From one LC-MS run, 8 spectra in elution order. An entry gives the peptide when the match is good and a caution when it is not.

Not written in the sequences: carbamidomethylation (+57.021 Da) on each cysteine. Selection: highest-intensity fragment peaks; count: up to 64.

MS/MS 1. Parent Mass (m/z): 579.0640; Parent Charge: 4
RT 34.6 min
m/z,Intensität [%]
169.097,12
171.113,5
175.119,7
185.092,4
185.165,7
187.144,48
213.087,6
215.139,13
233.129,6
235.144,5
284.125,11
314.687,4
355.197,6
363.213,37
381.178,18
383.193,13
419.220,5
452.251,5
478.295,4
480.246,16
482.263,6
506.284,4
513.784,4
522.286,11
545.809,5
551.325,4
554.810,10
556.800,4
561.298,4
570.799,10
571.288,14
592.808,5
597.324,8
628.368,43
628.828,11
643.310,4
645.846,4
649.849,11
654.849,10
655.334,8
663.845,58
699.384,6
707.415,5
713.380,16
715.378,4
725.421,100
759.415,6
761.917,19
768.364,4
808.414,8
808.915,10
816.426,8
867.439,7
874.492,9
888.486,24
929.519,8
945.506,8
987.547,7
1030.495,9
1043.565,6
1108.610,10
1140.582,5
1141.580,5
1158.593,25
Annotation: y6 628.368, y6^2 314.687, y7 +P 725.421, y7^2 363.213, y8 +Y 888.486, y9 +V 987.547, b6 759.415, b8 +VA 929.519, b9 +N 1043.565, b9^2 522.286, b10 +D 1158.593, b11^3 +P 419.220, b12^2 +A 663.845, b13^2 +V 713.380, y7-H2O 707.415, b10-H2O 1140.582, b10-H2O^2 570.799, b10-NH3^2 571.288, b12-NH3^2 655.334, internal PA 169.097, internal VA 171.113, internal PD-CO 185.092, internal PD 213.087, internal DPA 284.125, internal PPAD 381.178, internal PDVA 383.193, internal PPADV 480.246, internal PADVV 482.263, b10-H2O 13C 1141.580
Sequences that fit:
#1 KYVRPDVANDPAVYPPADVVK (prob. 0.90)
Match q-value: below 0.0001; Precursor neutral mass: 2312.227 Da; Order not shown by the fragments: K1-D6, V7-A8, P16-K21

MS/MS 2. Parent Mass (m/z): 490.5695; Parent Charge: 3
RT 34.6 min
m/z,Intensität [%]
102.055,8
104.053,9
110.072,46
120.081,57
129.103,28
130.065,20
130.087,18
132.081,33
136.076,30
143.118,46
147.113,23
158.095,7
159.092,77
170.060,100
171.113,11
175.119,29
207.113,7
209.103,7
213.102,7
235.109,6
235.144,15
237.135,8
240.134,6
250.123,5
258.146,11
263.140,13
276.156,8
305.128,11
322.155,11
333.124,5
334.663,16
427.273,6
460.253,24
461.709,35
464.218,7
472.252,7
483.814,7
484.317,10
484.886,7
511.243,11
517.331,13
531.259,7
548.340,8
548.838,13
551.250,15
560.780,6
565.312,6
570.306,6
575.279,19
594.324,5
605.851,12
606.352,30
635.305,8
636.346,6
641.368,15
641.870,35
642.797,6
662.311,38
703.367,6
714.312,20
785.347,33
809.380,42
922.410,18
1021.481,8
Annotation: y1 +K 147.113, y2 +E 276.156, y4 +GM 464.218, y5 +S 551.250, y6 +Y 714.312, y7 +A 785.347, y8 +H 922.410, y8^2 461.709, y9 +V 1021.481, y9^2 511.243, y10^2 +V 560.780, y1-H2O 129.103, y1-NH3 130.087, y2-H2O 258.146, a2 322.155, Imm-E 102.055, Imm-M 104.053, Imm-H 110.072, Imm-Y 136.076, Imm-W 159.092
Sequences that fit:
#1 WYVVHAYSGMEK (prob. 0.99)
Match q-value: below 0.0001; Precursor neutral mass: 1468.687 Da; Order not shown by the fragments: W1-Y2, G9-M10
Probable co-eluting peptide: GIFSDGIDR/2 at m/z 490.25, with b2 171.113, y1 175.119, y4 460.253, y5 575.279, y6 662.311, y7 809.380

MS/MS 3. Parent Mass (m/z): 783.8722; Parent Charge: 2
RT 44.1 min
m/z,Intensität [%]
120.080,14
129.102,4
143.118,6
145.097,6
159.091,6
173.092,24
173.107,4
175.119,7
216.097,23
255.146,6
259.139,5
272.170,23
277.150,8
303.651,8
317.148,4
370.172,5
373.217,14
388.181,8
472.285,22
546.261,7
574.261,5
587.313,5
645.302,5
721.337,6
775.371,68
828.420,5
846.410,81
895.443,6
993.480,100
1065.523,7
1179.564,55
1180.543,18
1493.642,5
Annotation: y1 +R 175.119, y2 +P 272.170, y3 +T 373.217, y4 +V 472.285, y5 +D 587.313, y7 +GM 775.371, y8 +A 846.410, y9 +F 993.480, y10 +W 1179.564, b2 +AT 173.092, b4 +SQ 388.181, b5 +W 574.261, b6 +F 721.337, y2-NH3 255.146, y11-H2O^2 645.302, b4-H2O 370.172, a2 145.097, internal SQ 216.097, Imm-F 120.080, Imm-W 159.091
Sequences that fit:
#1 ATSQWFAGMDVTPR (prob. 0.99)
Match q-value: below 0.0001; Protein match: Isoleucine--tRNA ligase (ileS, A0AAQ0FG42); Precursor neutral mass: 1565.730 Da; Order not shown by the fragments: A1-T2, S3-Q4, G8-M9

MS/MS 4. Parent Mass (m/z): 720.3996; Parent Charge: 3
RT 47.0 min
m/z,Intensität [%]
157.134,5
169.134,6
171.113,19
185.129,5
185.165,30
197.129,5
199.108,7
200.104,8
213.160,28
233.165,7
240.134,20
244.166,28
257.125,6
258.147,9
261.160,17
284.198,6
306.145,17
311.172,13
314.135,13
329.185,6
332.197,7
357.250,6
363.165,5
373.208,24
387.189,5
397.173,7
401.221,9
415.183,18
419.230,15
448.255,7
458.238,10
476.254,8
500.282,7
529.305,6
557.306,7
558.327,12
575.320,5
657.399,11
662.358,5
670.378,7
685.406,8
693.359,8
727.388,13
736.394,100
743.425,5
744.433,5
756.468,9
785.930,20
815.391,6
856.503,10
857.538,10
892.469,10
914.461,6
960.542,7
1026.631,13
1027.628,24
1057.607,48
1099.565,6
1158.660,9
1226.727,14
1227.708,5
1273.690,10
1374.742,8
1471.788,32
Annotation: y3 +PEK 373.208, y5 +GK 558.327, y6 +V 657.399, y7 +V 756.468, y9 +GF 960.542, y10 +P 1057.607, y10^2 529.305, y11 +T 1158.660, y12 +D 1273.690, y13 +T 1374.742, y14 +P 1471.788, y14^2 736.394, y15^2 +V 785.930, b2 +GI 171.113, b3 +S 258.147, b4 +A 329.185, b5 +F 476.254, y14-H2O^2 727.388, b3-H2O 240.134, b4-H2O 311.172, b5-H2O 458.238, a5 448.255, internal VP-CO 169.134, internal LV-CO 185.165, internal VP 197.129, internal PT 199.108, internal LV 213.160, internal FL-CO 233.165, internal FL 261.160, internal SAF 306.145, internal PTD 314.135, internal AFL 332.197, internal PGFV 401.221, internal PTDT 415.183, internal ISAF 419.230
Sequences that fit:
#1 GISAFLVPTDTPGFVVGKPEK (prob. 0.99)
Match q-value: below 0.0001; Precursor neutral mass: 2158.177 Da; Order not shown by the fragments: G1-I2, G13-F14, G17-K18, P19-K21

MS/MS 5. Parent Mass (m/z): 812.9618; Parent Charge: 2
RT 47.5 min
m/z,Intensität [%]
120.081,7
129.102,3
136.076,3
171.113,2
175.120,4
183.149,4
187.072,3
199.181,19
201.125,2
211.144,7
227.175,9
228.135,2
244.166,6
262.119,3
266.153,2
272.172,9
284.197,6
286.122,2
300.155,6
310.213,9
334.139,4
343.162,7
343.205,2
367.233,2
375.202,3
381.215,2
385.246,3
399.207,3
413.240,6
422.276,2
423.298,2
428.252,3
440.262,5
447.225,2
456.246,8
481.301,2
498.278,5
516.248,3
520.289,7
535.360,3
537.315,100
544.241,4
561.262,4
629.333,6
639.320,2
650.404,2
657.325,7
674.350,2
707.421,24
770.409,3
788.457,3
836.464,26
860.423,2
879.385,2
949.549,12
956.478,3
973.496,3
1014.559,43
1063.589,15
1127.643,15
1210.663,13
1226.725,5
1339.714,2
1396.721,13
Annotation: y1 +R 175.120, y8 788.457, y10 +PE 1014.559, y11 +L 1127.643, y12 +V 1226.725, b3 +GMP 286.122, b4 +L 399.207, b5 +V 498.278
Sequences that fit:
#1 GMPLVLPEGASSVVLR (prob. 0.90)
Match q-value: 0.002; Precursor neutral mass: 1623.909 Da; Order not shown by the fragments: G1-P3, P7-E8, G9-L15
Probable co-eluting peptide: LLGEFNLEGIPPAPR/2 at m/z 811.95, with b2 227.175, y2 272.172, b3 284.197, b4 413.240, y4 440.262, y5 537.315, y6 650.404, b6 674.350, y7 707.421, y8 836.464, y9 949.549, b9 973.496, y10 1063.589, y11 1210.663, y13 1396.721

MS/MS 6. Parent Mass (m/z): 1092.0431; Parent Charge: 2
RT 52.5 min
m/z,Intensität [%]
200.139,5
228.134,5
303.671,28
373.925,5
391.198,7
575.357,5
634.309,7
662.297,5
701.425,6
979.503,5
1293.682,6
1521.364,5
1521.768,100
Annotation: y7 701.425, y9 +YD 979.503, y12 +SQV 1293.682, y14 +PM 1521.768, b2 +NL 228.134, b3 +Y 391.198, a2 200.139
Sequences that fit:
#1 NLYDGVPMSQVYDSAILAAR (prob. 0.90)
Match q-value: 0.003; Precursor neutral mass: 2182.072 Da; Order not shown by the fragments: N1-L2, D4-V6, P7-M8, S9-V11, Y12-D13, S14-R20

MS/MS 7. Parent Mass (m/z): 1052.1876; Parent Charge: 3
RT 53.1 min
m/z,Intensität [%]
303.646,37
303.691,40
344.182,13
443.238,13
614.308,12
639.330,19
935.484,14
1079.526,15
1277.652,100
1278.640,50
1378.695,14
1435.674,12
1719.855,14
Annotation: y8 935.484, y12 1277.652, y12^2 639.330, y13 +T 1378.695, y16 +PLM 1719.855, b5 614.308, b12 1435.674
Sequences that fit:
#1 EVKEQEVYMGELPLMTPTGSFVINGTER (prob. 0.30)
#2 EVKEQEVYMGEIPLMTPTGSFVINGTER (prob. 0.30)
Precursor neutral mass: 3153.541 Da

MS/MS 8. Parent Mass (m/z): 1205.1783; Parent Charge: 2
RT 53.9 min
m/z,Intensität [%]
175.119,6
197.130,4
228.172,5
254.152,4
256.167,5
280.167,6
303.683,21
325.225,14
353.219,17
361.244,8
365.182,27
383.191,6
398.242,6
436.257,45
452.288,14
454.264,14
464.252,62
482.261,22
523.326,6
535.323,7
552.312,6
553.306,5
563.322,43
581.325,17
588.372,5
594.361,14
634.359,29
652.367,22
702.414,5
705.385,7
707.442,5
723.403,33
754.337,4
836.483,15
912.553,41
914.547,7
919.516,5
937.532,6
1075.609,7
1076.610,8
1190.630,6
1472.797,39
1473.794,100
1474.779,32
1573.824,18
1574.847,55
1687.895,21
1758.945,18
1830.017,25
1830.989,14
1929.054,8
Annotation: y3 +TLK 361.244, y5 +QV 588.372, y6 +N 702.414, y8 +PL 912.553, y9 +Y 1075.609, y12 +PWN 1472.797, y13 +T 1573.824, b4 383.191, b5 +V 482.261, b6 +V 581.325, b7 +A 652.367, b8 +A 723.403, b9 +I 836.483, b10 +T 937.532, b4-H2O 365.182, b5-H2O 464.252, b6-H2O 563.322, b7-H2O 634.359, b8-H2O 705.385, b10-H2O 919.516, a5 454.264, internal PV 197.130, internal PVG 254.152, internal VGV 256.167, internal PVGV 353.219, internal PVGVV 452.288, internal PVGVVA 523.326, internal PLNQV 552.312, y9 13C 1076.610
Sequences that fit:
#1 EPVGVVAAITPWNYPLNQVTLK (prob. 0.90)
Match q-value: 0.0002; Precursor neutral mass: 2408.342 Da; Order not shown by the fragments: E1-G4, P11-N13, P15-L16, Q18-V19, T20-K22

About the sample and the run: Organism(s): Burkholderia sp. H5.7(2011). Experimental condition: strain: SRS-46; genome: SAMN08567954; material: cells; treatment: untreated (no uranium); dose: 0 µM uranium; time: 1 day; medium: 4 M medium with 0.04% yeast extract. The digest was prepared with trypsin. The instrument was Q Exactive.